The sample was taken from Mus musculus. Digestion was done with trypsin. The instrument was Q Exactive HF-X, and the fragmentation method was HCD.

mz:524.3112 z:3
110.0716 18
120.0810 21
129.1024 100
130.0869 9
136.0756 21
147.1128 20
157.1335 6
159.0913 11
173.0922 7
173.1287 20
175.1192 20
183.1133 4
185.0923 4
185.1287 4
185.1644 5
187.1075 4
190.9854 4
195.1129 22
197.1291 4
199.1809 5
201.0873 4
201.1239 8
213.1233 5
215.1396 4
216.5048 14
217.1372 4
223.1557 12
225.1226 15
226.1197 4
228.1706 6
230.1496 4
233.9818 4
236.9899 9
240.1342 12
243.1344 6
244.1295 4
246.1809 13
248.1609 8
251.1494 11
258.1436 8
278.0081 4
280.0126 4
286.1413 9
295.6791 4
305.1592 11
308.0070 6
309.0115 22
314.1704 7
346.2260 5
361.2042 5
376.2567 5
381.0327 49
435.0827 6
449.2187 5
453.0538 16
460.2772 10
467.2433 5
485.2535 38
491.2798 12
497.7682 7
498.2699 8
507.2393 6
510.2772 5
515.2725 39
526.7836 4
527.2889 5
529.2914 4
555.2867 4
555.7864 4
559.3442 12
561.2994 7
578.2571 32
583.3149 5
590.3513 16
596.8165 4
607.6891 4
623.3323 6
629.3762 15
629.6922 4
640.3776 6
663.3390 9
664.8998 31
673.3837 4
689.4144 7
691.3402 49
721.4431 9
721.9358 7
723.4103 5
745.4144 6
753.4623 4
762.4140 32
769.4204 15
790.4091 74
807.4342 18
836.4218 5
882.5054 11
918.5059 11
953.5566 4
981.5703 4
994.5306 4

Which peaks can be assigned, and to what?
147.1128 [y1] | 248.1609 [y2] | 376.2567 [y3] | 491.2798 [y4] | 590.3513 [y5] | 295.6791 [y5^2] | 689.4144 [y6] | 629.3762 [y11^2] | 664.8998 [y12^2] | 721.4431 [y13^2] | 243.1344 [b2] | 314.1704 [b3] | 640.3776 [b6] | 769.4204 [b7] | 882.5054 [b8] | 981.5703 [b9] | 129.1024 [y1-H2O] | 130.0869 [y1-NH3] | 230.1496 [y2-H2O] | 225.1226 [b2-H2O] | 215.1396 [a2]

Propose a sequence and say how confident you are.
[+42.0106]-SLALRGELVVDKTK 0.99